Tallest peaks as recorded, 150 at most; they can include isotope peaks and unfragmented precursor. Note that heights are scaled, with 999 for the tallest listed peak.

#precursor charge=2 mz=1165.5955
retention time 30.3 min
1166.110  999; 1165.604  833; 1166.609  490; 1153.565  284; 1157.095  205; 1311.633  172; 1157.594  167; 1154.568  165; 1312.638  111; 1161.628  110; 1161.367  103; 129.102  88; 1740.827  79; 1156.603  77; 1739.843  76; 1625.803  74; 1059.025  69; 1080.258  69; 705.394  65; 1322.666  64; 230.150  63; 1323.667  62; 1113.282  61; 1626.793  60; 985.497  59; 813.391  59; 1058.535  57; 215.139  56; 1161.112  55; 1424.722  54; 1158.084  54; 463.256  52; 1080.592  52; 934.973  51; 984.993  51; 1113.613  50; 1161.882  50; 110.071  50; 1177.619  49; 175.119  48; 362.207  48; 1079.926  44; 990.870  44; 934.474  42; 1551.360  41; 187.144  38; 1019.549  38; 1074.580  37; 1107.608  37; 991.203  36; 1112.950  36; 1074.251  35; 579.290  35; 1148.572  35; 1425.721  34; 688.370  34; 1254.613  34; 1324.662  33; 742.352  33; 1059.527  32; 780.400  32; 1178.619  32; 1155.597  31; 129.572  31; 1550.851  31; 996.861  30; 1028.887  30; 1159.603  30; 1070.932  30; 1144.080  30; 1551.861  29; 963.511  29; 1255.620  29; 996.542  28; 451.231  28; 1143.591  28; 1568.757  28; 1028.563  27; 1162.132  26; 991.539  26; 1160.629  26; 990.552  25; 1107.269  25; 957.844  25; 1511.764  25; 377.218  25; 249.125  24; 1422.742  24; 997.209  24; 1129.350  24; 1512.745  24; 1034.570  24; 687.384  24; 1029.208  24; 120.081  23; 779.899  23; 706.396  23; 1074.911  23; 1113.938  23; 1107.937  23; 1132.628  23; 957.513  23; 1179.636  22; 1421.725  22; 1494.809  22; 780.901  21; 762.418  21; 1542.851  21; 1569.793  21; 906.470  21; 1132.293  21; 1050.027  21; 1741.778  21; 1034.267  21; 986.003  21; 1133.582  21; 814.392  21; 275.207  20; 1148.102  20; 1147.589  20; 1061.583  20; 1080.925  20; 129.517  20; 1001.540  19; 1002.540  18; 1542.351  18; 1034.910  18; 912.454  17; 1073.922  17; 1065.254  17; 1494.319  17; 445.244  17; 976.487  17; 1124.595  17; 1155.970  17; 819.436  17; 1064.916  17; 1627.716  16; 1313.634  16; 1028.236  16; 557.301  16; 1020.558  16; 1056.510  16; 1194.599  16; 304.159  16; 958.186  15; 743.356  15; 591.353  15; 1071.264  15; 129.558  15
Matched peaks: imm F 120.081; y1 175.119; a2 187.144; b2 215.139; int(TK) 230.150; int(FT) 249.125; y2 304.159; b3 362.207; int(FTK) 377.218; b4-H2O 445.244; y3 451.231; b4 463.256; y4 579.290; b5 591.353; b6-H2O 687.384; b6-NH3 688.370; b6 705.394; b6 isotope 706.396; y5 742.352; y5 isotope 743.356; b7 762.418; y6 813.391; y6 isotope 814.392; b8 819.436; b9 906.470; y7 912.454; y18++ 934.474; y18++ isotope 934.973; y19-NH3++ 976.487; y19++ 984.993; y19++ isotope 985.497; y19++ 2nd isotope 986.003; b10-H2O 1001.540; b10-H2O isotope 1002.540; b10 1019.549; b10 isotope 1020.558; y9 1056.510; y20++ 1058.535; y10 1153.565; y10 isotope 1154.568; b12-H2O 1159.603; b12 1177.619; b12 isotope 1178.619; y11 1254.613; y11 isotope 1255.620; y12 1311.633; y12 isotope 1312.638; y12 2nd isotope 1313.634; y13 1424.722; y13 isotope 1425.721; y14 1511.764; y16 1625.803; y17 1739.843
Interpretation: TLFTKNGGSIGTPGSVAYQFER
Certainty: 0.99
PTMs: none
Calculated mass: 2329.1703 Da
Intensity explained: 30%
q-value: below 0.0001
Protein: Probable transcriptional regulatory protein Amuc_0709 (Amuc_0709, B2UQ11)
Protein positions: 115-136
Taxon: Akkermansia muciniphila
Precursor neutral mass: 2329.176 Da

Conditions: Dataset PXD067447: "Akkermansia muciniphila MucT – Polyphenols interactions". This one is from Akkermansia muciniphila ATCC BAA-835. Sample conditions: strain: MucT (ATCC BAA-835); material: cells; medium: basal medium; treatment: vehicle control; time: 21 h. Protein cleavage by trypsin. Spectra were recorded on Orbitrap Exploris 480 using HCD fragmentation.